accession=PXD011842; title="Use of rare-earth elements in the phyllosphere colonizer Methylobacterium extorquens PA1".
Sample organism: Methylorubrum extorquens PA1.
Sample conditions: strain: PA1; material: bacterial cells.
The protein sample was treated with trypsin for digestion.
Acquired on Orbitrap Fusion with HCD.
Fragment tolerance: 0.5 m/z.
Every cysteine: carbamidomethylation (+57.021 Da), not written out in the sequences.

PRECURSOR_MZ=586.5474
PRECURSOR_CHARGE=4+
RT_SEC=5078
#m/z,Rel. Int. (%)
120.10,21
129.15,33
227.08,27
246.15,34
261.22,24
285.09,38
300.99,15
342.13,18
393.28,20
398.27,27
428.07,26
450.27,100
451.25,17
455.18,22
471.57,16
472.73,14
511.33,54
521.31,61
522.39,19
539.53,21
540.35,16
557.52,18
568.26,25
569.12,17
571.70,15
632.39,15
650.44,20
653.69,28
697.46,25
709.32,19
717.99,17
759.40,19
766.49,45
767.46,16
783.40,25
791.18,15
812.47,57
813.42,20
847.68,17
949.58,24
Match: FHIGLEDPEDLKADLEAGFAR - 0.99
Modifications: none
Formula: C105H159N27O34
Calculated mass: 2342.1543 Da
Precursor mass error: +2.7 ppm
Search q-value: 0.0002
Interpreted peaks: immonium F = 120.10, y(2) = 246.15, y(5)^2 = 261.22, b(2) = 285.09, y(3) = 393.28, b(3) = 398.27, y(4) = 450.27, y(4)+i = 451.25, b(4) or b(8)^2 = 455.18, y(14)^3 = 511.33, y(5) = 521.31, y(5)+i = 522.39, y(10)^2 = 539.53, b(5) or b(10)-18^2 = 568.26, y(6)-18 or b(17)^3 = 632.39, y(6) = 650.44, y(12)^2 = 653.69, b(6) = 697.46, y(13)^2 = 717.99, y(14)^2 = 766.49, b(14)^2 = 791.18, b(7) = 812.47, b(7)+i = 813.42, b(15)^2 = 847.68, y(9) = 949.58